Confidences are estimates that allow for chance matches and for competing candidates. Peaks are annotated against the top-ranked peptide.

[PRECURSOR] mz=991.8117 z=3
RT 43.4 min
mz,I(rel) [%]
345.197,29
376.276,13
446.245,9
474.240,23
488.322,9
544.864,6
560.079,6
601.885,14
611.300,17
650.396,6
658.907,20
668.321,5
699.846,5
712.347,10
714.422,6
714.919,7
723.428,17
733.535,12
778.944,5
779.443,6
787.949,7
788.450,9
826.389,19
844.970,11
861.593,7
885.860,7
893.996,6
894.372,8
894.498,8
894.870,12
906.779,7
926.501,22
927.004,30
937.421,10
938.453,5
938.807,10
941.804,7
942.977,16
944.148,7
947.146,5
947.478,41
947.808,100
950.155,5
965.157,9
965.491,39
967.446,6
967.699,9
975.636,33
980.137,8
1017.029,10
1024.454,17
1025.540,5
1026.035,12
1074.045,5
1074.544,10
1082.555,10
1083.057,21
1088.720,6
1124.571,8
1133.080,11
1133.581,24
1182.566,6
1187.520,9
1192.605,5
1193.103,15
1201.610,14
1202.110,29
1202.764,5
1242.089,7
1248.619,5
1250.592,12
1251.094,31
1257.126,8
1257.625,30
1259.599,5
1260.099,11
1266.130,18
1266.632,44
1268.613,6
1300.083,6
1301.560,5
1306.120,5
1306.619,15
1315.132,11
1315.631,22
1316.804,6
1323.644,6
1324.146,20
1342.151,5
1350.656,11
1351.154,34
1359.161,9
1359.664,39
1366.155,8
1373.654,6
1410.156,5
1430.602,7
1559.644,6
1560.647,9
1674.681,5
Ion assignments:
376.276	y1
733.535	y2
861.593	y3
975.636	y4
488.322	y4(2+)
1088.720	y5
544.864	y5(2+)
1202.764	y6
601.885	y6(2+)
1316.804	y7
658.907	y7(2+)
723.428	y8(2+)
787.949	y9(2+)
844.970	y10(2+)
926.501	y11(2+)
1250.592	y16(2+)
345.197	b1
474.240	b2
611.300	b3
712.347	b4
826.389	b5
650.396	y7-NH3(2+)
714.422	y8-H2O(2+)
714.919	y8-NH3(2+)
778.944	y9-H2O(2+)
779.443	y9-NH3(2+)
1025.540	y13-H3PO4(2+)
1082.555	y14-H3PO4(2+)
1133.080	y15-H3PO4(2+)
1201.610	y16-H3PO4(2+)
1242.089	y16-NH3(2+)
1266.130	y17-H3PO4(2+)
1306.120	y17-H2O(2+)
937.421	b6-H2O
1024.454	b7-H3PO4
1187.520	b8-H3PO4
1301.560	b9-H3PO4
1430.602	b10-H3PO4
1559.644	b11-H3PO4
894.372	b13-H3PO4(2+)
446.245	a2
788.450	y9(2+) M+1
894.870	b13-H3PO4(2+) M+1
927.004	y11(2+) M+1
1026.035	y13-H3PO4(2+) M+1
1083.057	y14-H3PO4(2+) M+1
1133.581	y15-H3PO4(2+) M+1
1202.110	y16-H3PO4(2+) M+1
1251.094	y16(2+) M+1
1266.632	y17-H3PO4(2+) M+1
1306.619	y17-H2O(2+) M+1
1560.647	b11-H3PO4 M+1
Top hit: (tmt)-DEHTNES(ph)YNEENNINQK(tmt)K(tmt)
Reliability: 99%
Not ruled out: -
Mods: a TMT 6/10/11-plex tag on the N-terminus, phosphorylation on S7, a TMT 6/10/11-plex tag on K17 and a TMT 6/10/11-plex tag on K18 | Chemical formula: C113[13C]12H197N31[15N]3O47P | Theoretical neutral mass: 2972.4122 Da | Mass error: +0.4 ppm | Backbone bonds with an ion: 16 of 17 | Neutral mass: 2972.413 Da

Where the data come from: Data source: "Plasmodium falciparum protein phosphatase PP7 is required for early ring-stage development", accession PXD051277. Derived from Plasmodium falciparum 3D7. Sample details: strain: 3D7 DiCre PP7-HA:loxP; material: schizonts (saponin-lysed parasite pellet); medium: RPMI 1640 with Albumax II in human erythrocytes; extract: SMOAC phosphopeptide enrichment, basic reversed-phase fractionation; tmt channels: vehicle (DMSO) vs rapamycin-induced PP7 disruption, 5 each; fraction: fraction 4. Proteolysis was carried out with trypsin. Measured on Orbitrap Eclipse (CID).